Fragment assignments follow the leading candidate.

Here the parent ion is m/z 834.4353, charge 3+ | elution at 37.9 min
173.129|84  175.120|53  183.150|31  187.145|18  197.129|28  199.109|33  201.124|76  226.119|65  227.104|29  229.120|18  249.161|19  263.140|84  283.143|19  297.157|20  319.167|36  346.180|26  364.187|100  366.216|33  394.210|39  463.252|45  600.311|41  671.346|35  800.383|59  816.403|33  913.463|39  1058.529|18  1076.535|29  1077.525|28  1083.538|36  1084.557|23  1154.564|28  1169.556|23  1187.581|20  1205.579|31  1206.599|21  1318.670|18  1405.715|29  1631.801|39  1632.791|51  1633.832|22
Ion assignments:
a2	173.129
int PE-CO	199.109
b2	201.124
int PAG	226.119
int PE	227.104
int AGPA	297.157
b3-H2O	346.180
b3	364.187
int PAGPA	394.210
y5	463.252
y6	600.311
y7	671.346
y8	800.383
y15^2+	816.403
y9	913.463
y10-H2O	1058.529
y10	1076.535
y11-H2O	1187.581
y11	1205.579
y12	1318.670
y13	1405.715
y15	1631.801
y15 M+1	1632.791
Proposed peptide: SLYLPAGPAPESLEYIEAHGTGTK 99%
Mods: none; Error: +14.2 ppm; From protein: Fatty acid synthase (FASN, H0UY83); Species: Cavia porcellus; Observed mass: 2500.284 Da

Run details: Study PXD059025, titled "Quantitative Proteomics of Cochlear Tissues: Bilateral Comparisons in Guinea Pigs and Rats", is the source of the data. Species listed for the study: Rattus norvegicus and Cavia porcellus. Sample conditions: run type: fraction series; material: cochlea (whole tissue); health: healthy; extract: SDS-PAGE in-gel trypsin digest; fraction: gel slice 2. Proteolytic enzyme: trypsin. The mass spectrometer used was Q Exactive, with HCD as the fragmentation method.